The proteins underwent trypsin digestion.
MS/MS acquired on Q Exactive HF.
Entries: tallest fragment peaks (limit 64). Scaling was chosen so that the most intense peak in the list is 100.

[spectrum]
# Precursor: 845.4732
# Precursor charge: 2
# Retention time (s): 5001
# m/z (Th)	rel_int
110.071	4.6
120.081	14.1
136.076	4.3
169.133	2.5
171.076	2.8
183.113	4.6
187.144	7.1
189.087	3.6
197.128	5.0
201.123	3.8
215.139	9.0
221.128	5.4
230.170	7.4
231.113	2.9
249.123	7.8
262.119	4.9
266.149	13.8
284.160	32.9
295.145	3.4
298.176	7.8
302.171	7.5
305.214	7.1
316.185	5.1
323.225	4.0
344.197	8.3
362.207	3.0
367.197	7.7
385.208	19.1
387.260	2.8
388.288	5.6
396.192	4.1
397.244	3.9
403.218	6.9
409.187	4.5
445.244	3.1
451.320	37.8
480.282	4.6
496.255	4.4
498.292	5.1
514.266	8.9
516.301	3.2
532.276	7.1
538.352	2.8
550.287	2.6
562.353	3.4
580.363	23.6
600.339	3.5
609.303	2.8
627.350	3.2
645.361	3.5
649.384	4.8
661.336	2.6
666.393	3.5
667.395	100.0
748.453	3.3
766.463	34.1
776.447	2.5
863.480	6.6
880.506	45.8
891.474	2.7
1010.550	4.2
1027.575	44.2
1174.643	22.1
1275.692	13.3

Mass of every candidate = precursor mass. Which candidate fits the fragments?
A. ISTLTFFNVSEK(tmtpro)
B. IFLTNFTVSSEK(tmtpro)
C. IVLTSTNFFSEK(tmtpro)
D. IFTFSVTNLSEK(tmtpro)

A; ISTLTFFNVSEK(tmtpro).

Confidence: 0.99
Matched peaks: [(451.32, "y1"), (580.36, "y2"), (667.40, "y3"), (766.46, "y4"), (880.51, "y5"), (1027.58, "y6"), (1174.64, "y7"), (1275.69, "y8"), (201.12, "b2"), (302.17, "b3"), (516.30, "b5"), (562.35, "y2-18"), (649.38, "y3-18"), (748.45, "y4-18"), (863.48, "y5-17"), (1010.55, "y6-17"), (183.11, "b2-18"), (284.16, "b3-18"), (397.24, "b4-18"), (498.29, "b5-18"), (645.36, "b6-18"), (171.08, "int. ST-18"), (187.14, "int. TL-28"), (189.09, "int. ST"), (197.13, "int. TL-18"), (215.14, "int. TL"), (221.13, "int. TF-28"), (231.11, "int. TF-18"), (249.12, "int. TF"), (262.12, "int. FN"), (295.15, "int. FF"), (298.18, "int. TLT-18"), (316.19, "int. TLT"), (344.20, "int. LTF-18"), (362.21, "int. LTF"), (396.19, "int. TFF"), (403.22, "int. STLT"), (409.19, "int. FFN"), (120.08, "immonium F"), (305.21, "intact tag")]